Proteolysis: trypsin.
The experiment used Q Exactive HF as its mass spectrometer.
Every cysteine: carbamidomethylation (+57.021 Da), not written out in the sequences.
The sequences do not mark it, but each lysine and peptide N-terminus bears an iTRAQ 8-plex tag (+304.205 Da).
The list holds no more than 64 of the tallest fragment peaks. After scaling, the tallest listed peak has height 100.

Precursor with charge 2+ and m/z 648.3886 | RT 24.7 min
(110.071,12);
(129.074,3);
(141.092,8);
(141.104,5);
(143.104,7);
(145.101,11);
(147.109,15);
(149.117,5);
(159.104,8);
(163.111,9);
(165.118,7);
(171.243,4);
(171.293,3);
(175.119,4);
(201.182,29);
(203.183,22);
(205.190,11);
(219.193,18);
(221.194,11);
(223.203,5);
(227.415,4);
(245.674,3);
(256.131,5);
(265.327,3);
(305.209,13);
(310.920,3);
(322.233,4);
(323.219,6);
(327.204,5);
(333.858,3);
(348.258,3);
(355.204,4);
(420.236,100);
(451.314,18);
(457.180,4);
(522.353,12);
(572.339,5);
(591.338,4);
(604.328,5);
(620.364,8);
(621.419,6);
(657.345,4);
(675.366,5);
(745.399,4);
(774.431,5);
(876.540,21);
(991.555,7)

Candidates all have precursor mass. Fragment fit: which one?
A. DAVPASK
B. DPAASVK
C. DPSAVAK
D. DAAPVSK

C, which is DPSAVAK. Matched fragment ions of the b and y series: 3 for A, 3 for B, 8 for C and 3 for D.

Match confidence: fairly confident
Fragment assignments: 305.209 is whole tag, 420.236 is b1, 451.314 is y1, 522.353 is y2, 604.328 is b3, 621.419 is y3, 657.345 is b4-H2O, 675.366 is b4, 774.431 is b5, 876.540 is y6